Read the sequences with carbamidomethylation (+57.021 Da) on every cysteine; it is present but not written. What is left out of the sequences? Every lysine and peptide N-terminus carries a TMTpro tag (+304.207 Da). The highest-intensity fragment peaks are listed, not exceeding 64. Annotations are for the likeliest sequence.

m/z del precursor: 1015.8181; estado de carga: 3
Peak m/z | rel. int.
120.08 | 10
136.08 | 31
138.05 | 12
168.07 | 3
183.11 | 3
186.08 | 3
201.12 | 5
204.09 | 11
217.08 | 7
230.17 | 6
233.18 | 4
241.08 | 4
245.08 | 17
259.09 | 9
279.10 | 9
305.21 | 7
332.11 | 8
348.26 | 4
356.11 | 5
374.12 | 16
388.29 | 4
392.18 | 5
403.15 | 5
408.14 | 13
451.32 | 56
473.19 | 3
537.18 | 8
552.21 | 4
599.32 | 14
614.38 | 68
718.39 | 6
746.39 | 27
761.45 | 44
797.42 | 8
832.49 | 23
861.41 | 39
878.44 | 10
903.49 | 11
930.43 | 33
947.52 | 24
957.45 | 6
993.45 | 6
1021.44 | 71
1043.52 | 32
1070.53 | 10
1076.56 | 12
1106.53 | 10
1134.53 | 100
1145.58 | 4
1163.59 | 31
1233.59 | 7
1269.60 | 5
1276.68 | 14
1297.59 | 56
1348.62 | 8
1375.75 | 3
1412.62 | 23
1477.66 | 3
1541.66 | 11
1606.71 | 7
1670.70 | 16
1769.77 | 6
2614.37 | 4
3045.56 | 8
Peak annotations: 451.32 (y1), 614.38 (y2), 761.45 (y3), 832.49 (y4), 947.52 (y5), 1076.56 (y6), 1163.59 (y7), 1276.68 (y8), 1375.75 (y9), 599.32 (b2), 746.39 (b3), 861.41 (b4), 1021.44 (b5), 1134.53 (b6), 1297.59 (b7), 1412.62 (b8), 1541.66 (b9), 1670.70 (b10), 1769.77 (b11), 1145.58 (y7-H2O), 797.42 (b4-CH4SO), 957.45 (b5-CH4SO), 1070.53 (b6-CH4SO), 1233.59 (b7-CH4SO), 1348.62 (b8-CH4SO), 1477.66 (b9-CH4SO), 1606.71 (b10-CH4SO), 718.39 (a3), 993.45 (a5), 1106.53 (a6), 1269.60 (a7), 183.11 (int(IS-H2O)), 201.12 (int(IS)), 217.08 (int(SE)), 241.08 (int(EE-H2O)), 245.08 (int(DE)), 259.09 (int(EE)), 279.10 (int(YD)), 332.11 (int(SED)), 356.11 (int(DEE-H2O)), 374.12 (int(DEE)), 392.18 (int(LYD)), 403.15 (int(SEDA)), 408.14 (int(YDE)), 473.19 (int(DEEV)), 537.18 (int(YDEE)), 552.21 (int(DCLY)), 120.08 (imm. F), 136.08 (imm. Y), 305.21 (tag ion)
Plausible peptides:
#1 M[Oxidation]FFDCLYDEEVISEDAFYK | confident, 99%
Formula: C127[13C]14H203N23[15N]4O43S2
Calculated mass: 3044.4321 Da
Precursor error: +0.1 ppm

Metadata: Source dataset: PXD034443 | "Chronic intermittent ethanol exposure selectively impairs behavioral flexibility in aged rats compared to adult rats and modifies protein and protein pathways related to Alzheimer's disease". Origin (species): Rattus norvegicus. Recorded for this sample: material: hippocampus; time: aged (70 weeks old at start); tmt mix: ethanol gavage and water gavage rats; fraction: 20. Enzyme used for proteolysis: trypsin. Acquisition was done on Q Exactive HF.